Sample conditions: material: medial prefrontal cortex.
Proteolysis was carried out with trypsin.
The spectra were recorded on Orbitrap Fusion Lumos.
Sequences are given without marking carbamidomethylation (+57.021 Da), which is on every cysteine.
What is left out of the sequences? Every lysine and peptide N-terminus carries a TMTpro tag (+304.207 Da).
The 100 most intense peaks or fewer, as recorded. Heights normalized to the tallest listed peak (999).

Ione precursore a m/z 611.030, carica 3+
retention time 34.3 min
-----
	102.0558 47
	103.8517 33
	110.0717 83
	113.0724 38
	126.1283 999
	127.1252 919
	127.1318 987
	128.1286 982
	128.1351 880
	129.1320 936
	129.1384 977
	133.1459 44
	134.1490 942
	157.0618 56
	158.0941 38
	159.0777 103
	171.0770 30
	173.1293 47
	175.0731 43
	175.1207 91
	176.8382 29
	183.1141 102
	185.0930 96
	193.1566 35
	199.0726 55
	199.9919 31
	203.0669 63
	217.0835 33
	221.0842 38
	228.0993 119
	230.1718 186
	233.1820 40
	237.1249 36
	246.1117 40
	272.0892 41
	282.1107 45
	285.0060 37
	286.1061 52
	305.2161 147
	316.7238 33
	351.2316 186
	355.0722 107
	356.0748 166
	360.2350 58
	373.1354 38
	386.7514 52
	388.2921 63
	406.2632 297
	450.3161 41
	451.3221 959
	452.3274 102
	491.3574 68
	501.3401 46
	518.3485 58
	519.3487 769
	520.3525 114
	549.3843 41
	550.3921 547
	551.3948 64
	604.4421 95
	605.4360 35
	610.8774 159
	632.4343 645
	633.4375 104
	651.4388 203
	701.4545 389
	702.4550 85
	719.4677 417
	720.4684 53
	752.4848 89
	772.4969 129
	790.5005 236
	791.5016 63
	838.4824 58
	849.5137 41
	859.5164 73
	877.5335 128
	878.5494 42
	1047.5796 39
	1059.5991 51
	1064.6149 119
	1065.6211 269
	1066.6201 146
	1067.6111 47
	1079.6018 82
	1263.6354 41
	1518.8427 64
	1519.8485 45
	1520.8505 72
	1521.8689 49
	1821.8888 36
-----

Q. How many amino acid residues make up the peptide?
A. The peptide is 12 residues long.

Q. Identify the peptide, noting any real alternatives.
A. TLISASSDTTVK (secure)

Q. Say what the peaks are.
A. [(126.1283, "reporter ion"), (127.1252, "reporter ion"), (127.1318, "reporter ion"), (128.1286, "reporter ion"), (128.1351, "reporter ion"), (129.1320, "reporter ion"), (129.1384, "reporter ion"), (133.1459, "reporter ion"), (134.1490, "reporter ion"), (157.0618, "int SS-H2O"), (159.0777, "int SA"), (175.0731, "int SS"), (199.0726, "int DT-H2O"), (203.0669, "int SD"), (217.0835, "int DT"), (228.0993, "int SAS-H2O"), (246.1117, "int SAS"), (305.2161, "whole tag"), (406.2632, "b1+"), (451.3221, "y1+"), (452.3274, "y1+ iso1"), (491.3574, "a2+"), (501.3401, "b2-H2O+"), (519.3487, "b2+"), (520.3525, "b2+ iso1"), (550.3921, "y2+"), (551.3948, "y2+ iso1"), (604.4421, "a3+"), (632.4343, "b3+"), (633.4375, "b3+ iso1"), (651.4388, "y3+"), (701.4545, "b4-H2O+"), (702.4550, "b4-H2O+ iso1"), (719.4677, "b4+"), (720.4684, "b4+ iso1"), (752.4848, "y4+"), (772.4969, "b5-H2O+"), (790.5005, "b5+"), (791.5016, "b5+ iso1"), (849.5137, "y5-H2O+"), (859.5164, "b6-H2O+"), (877.5335, "b6+"), (1079.6018, "b8+")]